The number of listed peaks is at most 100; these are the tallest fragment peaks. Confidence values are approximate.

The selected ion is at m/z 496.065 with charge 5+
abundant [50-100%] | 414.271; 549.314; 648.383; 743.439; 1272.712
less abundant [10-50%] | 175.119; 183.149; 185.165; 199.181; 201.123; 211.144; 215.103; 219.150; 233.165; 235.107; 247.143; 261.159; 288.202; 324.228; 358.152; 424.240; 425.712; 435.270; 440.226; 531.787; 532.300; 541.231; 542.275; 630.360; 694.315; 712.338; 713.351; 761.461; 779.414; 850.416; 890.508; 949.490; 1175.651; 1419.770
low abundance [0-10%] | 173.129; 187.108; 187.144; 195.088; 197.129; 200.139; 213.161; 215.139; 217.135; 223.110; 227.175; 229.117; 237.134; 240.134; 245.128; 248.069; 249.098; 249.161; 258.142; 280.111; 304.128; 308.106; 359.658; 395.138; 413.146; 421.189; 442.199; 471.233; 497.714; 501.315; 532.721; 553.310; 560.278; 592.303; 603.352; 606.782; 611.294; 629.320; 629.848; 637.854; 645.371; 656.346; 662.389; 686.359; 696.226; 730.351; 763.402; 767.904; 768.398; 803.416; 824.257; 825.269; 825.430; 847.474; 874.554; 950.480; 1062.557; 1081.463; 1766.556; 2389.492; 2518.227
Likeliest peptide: GHYLASTLVDFPLLVHSNHVEK (0.99)
Chemical formula: C114H174N30O32
Monoisotopic mass: 2475.2910 Da
Share of listed intensity explained: 27%
Bond coverage: 13 of 21
Species: Danio rerio
Measured neutral mass: 2475.289 Da
Order taken from the database: G1-H2, S6-T7, L8-V9, S17-K22
Annotation: 713.351 y6 | 850.416 y7 | 425.712 y7++ | 949.490 y8 | 1062.557 y9 | 531.787 y9++ | 1175.651 y10 | 1272.712 y11 | 1419.770 y12 | 767.904 y13++ | 195.088 b2 | 358.152 b3 | 471.233 b4 | 542.275 b5 | 730.351 b7 | 258.142 y2-H2O | 611.294 b6-H2O | 712.338 b7-H2O | 825.430 b8-H2O | 324.228 internal PLL

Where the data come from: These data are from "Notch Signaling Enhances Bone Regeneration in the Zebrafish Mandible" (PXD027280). Organism of origin: Danio rerio. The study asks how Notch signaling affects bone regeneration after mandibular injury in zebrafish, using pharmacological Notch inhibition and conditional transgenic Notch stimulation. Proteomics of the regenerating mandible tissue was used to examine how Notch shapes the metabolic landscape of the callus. Recorded for this sample: material: regenerating mandible tissue. The sample was digested using trypsin. Source instrument: Q Exactive HF. Peaks come from MaxQuant's processed lists, in which most multiply charged fragments are given as 1+.